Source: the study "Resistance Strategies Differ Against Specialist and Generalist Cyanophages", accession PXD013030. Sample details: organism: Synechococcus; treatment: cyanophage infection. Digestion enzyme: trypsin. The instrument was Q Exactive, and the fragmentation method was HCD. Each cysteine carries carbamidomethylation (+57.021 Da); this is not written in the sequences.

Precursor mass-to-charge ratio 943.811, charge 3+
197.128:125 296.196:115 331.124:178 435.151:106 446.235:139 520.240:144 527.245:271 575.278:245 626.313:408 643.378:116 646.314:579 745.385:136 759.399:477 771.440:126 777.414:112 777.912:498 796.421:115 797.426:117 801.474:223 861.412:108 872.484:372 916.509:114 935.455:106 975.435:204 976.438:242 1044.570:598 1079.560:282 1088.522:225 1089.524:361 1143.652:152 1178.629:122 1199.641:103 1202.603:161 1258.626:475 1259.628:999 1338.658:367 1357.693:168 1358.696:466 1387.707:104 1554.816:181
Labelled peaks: y4 446.235, y5 +E 575.278, y6 +A 646.314, y7 +L 759.399, y8 +L 872.484, y10 +TA 1044.570, y13 +DEV 1387.707, b6 643.378, b7 +Q 771.440, b12 1199.641, b18-NH3++ 935.455
Interpretation: KQSVSIQGGSNLNEDEVTALLAEAEAR
Estimated probability: 90%
Next best: nothing close
PTMs: none
Molecular formula: C117H197N35O46
Bonds covered: 10 of 26
Neutral mass: 2828.411 Da
Another precursor seems to contribute: SGADPVVGLLDDGADDVLR/2 at m/z 942.47, with b4 331.124, b6 527.245, b7 626.313, y7 745.385, b9 796.421, y9 975.435, y10 1088.522, y12 1258.626, y13 1357.693